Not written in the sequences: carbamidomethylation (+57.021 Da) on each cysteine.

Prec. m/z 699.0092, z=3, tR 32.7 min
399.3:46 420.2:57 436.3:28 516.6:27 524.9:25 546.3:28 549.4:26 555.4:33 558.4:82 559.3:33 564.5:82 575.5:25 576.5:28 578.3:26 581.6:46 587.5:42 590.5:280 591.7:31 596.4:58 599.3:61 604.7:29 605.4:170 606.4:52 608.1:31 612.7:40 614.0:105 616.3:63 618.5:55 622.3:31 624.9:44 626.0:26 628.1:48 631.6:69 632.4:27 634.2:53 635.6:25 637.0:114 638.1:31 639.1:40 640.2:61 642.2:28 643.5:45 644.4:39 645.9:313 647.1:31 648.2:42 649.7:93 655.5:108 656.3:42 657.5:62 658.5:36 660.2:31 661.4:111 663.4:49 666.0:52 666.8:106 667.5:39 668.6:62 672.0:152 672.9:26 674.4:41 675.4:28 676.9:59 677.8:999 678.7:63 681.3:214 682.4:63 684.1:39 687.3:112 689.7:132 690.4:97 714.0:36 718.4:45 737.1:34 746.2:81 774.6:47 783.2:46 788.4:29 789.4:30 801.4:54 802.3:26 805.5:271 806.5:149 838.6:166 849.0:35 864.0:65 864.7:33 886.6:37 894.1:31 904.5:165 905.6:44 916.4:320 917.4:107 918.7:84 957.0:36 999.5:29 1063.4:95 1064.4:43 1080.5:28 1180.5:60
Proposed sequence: RLECGANDM(ox)KVSLGKCQL 0.99
Modifications: oxidation on M9; Monoisotopic mass: 2094.0020 Da; Error: +1.8 ppm; Backbone bonds with an ion: 13 of 17; Protein: Uromodulin (UMOD, P07911); Protein positions: 332-349; Species: Homo sapiens; Cleavage: one end was not made by the enzyme; Residues whose order the peaks leave open: R1-E3, C4-G5, G14-K15
Matched peaks:
916.4 b_8
645.9 b_11(2+)
590.5 y_10(2+)
805.5 y_7
605.4 y_5
838.6 b_15(2+)
904.5 y_8
806.5 y_7 M+1
689.7 b_12(2+)
637.0 b_11-H2O(2+)
687.3 b_6
655.5 b_17(3+)
917.4 b_8 M+1
1063.4 b_9
918.7 b_16(2+)
746.2 b_13(2+)
616.3 b_5
599.3 b_5-NH3
420.2 y_3
801.4 b_7
606.4 y_5 M+1
399.3 b_3
718.4 y_6
905.6 y_8 M+1
1064.4 b_9 M+1
802.3 b_7 M+1

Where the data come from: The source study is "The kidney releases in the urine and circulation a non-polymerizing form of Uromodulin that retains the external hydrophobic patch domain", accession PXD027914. The sample was taken from Homo sapiens. The sample: method: Orbitrap Fusion Lumos, chymotrypsin digest, CID. The sample was digested using chymotrypsin. Ion dissociation was performed by CID. Low-resolution MS/MS; allow 0.5 m/z on fragment masses.